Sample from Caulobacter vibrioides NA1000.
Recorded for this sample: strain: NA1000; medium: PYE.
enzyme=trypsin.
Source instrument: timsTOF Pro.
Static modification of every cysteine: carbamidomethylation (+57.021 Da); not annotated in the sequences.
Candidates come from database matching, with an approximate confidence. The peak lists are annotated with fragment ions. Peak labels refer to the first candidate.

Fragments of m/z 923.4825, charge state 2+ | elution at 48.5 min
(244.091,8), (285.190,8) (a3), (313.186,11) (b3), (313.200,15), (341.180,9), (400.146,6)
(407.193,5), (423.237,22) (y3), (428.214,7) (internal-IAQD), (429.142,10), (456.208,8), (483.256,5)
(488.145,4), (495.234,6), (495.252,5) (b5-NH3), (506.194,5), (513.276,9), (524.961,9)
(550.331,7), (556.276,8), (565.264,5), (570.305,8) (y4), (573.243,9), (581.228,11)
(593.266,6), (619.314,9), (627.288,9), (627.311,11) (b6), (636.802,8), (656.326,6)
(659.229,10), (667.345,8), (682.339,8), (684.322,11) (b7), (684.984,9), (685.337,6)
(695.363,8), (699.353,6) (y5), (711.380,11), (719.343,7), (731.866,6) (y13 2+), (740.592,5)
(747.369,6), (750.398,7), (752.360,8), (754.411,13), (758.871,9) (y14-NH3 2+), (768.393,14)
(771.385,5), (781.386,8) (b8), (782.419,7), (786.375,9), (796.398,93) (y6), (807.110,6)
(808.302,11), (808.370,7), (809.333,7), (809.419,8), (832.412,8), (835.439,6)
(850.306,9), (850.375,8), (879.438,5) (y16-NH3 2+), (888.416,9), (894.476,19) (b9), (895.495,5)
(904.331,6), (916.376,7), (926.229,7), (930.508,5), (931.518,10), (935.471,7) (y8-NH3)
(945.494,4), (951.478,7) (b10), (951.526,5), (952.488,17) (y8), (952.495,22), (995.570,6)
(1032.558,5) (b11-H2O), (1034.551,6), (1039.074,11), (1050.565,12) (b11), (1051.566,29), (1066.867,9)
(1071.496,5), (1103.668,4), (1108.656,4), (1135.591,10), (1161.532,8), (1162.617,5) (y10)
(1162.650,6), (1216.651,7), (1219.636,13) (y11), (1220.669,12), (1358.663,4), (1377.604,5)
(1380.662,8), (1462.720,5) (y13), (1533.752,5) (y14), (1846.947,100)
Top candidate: AQIAQDGPIGVPEFFTR, 99%
Calculated mass: 1844.9421 Da
Precursor error: +4.5 ppm
From protein: Conserved hypothetical cytosolic protein (CCNA_00524, A0A0H3C5N5)
Position in protein: 9-25
Organism: Caulobacter vibrioides
Neutral mass: 1844.950 Da
Stretches of unproven order: A1-I3, Q5-D6, F15-R17